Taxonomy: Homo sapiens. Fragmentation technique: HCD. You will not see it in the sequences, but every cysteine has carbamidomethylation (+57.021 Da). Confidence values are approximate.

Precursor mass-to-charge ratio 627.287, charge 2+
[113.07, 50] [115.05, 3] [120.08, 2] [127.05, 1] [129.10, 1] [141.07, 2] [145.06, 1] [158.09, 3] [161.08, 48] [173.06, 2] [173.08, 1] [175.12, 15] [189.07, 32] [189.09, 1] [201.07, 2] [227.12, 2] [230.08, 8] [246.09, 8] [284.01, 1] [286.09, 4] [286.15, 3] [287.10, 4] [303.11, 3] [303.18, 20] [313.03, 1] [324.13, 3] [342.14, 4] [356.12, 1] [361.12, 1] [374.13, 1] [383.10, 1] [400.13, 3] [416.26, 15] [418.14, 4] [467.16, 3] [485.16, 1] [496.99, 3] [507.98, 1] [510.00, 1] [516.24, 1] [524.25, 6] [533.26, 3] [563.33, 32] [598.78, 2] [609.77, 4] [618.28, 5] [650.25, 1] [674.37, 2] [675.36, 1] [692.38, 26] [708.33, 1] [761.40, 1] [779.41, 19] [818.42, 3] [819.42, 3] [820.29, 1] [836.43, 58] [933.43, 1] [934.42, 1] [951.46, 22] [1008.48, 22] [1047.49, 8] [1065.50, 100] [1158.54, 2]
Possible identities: {"GMGGDGSEFLQR": "99%"}
Modifications: none; Theoretical neutral mass: 1252.5506 Da; Share of listed intensity explained: 83%; Cleavages seen: 11 of 11; From protein: Protein HEXIM1 (HEXIM1, O94992); Location: 254-265; Protein's organism: Homo sapiens; Precursor neutral mass: 1252.559 Da; Order taken from the database: none
Marked peaks:
- 115.05: internal GG
- 120.08: imm F
- 127.05: internal GS-H2O
- 145.06: internal GS
- 158.09: y1-NH3
- 161.08: a2
- 173.06: internal GD
- 175.12: y1
- 189.07: b2
- 230.08: internal GGD
- 246.09: b3
- 286.15: y2-NH3
- 287.10: internal GGDG
- 303.11: b4
- 303.18: y2
- 361.12: internal MGGD
- 400.13: b5-H2O
- 416.26: y3
- 418.14: b5
- 524.25: y10-H2O^2+
- 533.26: y10^2+
- 563.33: y4
- 598.78: y11^2+
- 618.28: prec-H2O^2+
- 674.37: y5-H2O
- 692.38: y5
- 761.40: y6-H2O
- 779.41: y6
- 818.42: y7-H2O
- 820.29: b9-H2O
- 836.43: y7
- 934.42: y8-NH3
- 951.46: y8
- 1008.48: y9
- 1047.49: y10-H2O
- 1065.50: y10